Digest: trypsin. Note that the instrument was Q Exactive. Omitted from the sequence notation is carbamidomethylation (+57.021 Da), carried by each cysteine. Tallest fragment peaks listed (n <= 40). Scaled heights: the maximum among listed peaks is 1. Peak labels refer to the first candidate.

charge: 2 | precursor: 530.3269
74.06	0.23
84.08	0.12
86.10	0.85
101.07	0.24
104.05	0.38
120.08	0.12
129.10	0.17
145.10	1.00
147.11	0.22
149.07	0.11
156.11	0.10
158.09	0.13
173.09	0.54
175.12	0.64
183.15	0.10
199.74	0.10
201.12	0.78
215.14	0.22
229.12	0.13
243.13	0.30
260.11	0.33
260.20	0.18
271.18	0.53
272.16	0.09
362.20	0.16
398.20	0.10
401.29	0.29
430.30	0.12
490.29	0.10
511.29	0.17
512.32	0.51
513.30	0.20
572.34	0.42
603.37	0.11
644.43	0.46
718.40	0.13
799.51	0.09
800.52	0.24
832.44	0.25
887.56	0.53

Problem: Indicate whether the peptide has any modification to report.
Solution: No reportable modification.

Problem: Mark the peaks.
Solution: 147.11 = y1 +K, 260.20 = y2 +L, 430.30 = y4 +AV, 644.43 = y6 +IT, 800.52 = y8 +GV, 887.56 = y9 +S, 173.09 = b2 +TA, 129.10 = y1-H2O, 398.20 = b5-H2O, 511.29 = b6-H2O, 74.06 = a1, 145.10 = a2, 215.14 = internal-IT, 272.16 = internal-TAV, 84.08 = imm(K-NH3), 86.10 = imm(L/I)

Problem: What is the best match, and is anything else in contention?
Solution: TASGVITAVLK (0.99)
Another precursor seems to contribute: DLNDIETLK/2 at m/z 530.78, with 229.12 = b2, 490.29 = y4, 603.37 = y5, 718.40 = y6, 832.44 = y7